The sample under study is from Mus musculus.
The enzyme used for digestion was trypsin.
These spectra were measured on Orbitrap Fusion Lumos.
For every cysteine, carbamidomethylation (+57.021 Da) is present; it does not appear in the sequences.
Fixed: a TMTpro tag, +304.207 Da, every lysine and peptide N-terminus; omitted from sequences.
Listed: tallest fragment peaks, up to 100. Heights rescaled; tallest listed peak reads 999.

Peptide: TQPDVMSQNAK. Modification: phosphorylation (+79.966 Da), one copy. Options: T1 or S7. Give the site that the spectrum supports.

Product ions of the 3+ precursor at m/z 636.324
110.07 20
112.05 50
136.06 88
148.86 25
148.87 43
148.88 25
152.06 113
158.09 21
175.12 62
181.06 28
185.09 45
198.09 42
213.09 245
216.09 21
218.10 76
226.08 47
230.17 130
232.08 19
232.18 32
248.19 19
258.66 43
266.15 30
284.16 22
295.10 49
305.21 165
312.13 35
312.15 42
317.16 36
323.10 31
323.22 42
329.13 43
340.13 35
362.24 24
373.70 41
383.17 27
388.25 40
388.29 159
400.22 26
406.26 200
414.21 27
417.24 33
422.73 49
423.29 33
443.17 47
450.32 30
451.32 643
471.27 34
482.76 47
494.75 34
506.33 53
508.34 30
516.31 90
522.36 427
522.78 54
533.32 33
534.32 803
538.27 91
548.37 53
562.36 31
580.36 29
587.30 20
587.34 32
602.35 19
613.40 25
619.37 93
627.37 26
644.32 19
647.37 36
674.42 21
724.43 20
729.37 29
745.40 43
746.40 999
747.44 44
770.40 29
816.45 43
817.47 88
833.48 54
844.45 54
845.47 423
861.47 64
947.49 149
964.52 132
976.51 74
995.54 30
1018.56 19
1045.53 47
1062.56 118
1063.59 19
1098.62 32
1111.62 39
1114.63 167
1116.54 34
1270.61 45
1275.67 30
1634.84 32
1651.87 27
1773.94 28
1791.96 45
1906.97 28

Agreement with b2 at 534.32, b4 at 746.40 and b5 at 845.47 is found for S7 but not for T1. S7 carries the modification: TQPDVMS[Phospho]QNAK.

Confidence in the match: 99%
What each peak is:
y1 +K	451.32
y2 +A	522.36
b1 +T	406.26
b2 +Q	534.32
b4 +PD	746.40
b5 +V	845.47
b6 +M	976.51
y3-NH3	619.37
y4-NH3	747.44
y5-H3PO4	833.48
y5-H3PO4++	417.24
y6-H3PO4	964.52
y6-H3PO4++	482.76
y7-H3PO4	1063.59
y9-H3PO4	1275.67
b2-H2O	516.31
b4-NH3	729.37
b7-H3PO4	1045.53
a2	506.33
a5	817.47
precursor	1906.97
PD-CO internal	185.09
PD internal	213.09
PDV internal	312.15
cleaved tag	305.21